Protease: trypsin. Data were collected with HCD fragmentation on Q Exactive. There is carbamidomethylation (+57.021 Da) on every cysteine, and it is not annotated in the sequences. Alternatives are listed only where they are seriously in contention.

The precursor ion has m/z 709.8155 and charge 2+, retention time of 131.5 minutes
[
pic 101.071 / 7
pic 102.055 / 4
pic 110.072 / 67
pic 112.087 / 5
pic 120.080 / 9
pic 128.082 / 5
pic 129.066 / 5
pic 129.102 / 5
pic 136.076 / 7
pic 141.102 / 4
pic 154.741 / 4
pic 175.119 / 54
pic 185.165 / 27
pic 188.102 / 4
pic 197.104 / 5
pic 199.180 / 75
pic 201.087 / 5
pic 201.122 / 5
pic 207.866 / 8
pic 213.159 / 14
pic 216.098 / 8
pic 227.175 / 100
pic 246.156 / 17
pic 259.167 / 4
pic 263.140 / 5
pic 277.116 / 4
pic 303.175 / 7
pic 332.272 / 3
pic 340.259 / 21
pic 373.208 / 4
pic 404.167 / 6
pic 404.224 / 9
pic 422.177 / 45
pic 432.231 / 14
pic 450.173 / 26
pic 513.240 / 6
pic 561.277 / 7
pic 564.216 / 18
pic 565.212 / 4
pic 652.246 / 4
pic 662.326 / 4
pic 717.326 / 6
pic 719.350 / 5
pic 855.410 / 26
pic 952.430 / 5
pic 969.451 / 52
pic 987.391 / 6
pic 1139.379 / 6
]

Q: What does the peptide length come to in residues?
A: Its length is 11 residues.

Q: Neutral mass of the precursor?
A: 1417.616 Da. Working: subtract the proton mass 1.00728 from the m/z, then multiply by 2.

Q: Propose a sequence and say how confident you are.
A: (-17.03)-QNSHNFFEWAR
Confidence: near certain, 99%

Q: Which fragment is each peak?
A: 101.071 -> Q immonium; 102.055 -> E immonium; 110.072 -> H immonium; 112.087 -> R-NH3 immonium; 120.080 -> F immonium; 175.119 -> y_1+; 246.156 -> y_2+; 277.116 -> int. FE; 422.177 -> a_4+; 432.231 -> y_3+; 450.173 -> b_4+; 561.277 -> y_4+; 564.216 -> b_5+; 855.410 -> y_6+; 952.430 -> y_7-NH3+; 969.451 -> y_7+; 987.391 -> b_8+

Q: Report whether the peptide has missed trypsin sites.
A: No site was missed.

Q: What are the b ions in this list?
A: b4, b5 and b8.

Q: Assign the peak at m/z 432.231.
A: Peak m/z 432.231 -> y_3+: the last 3 residues (WAR), charge 1+.

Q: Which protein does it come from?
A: Domain of unknown function with conserved HDNR motif domain-containing protein (TEX36, H1A1F1), residues 181 to 191.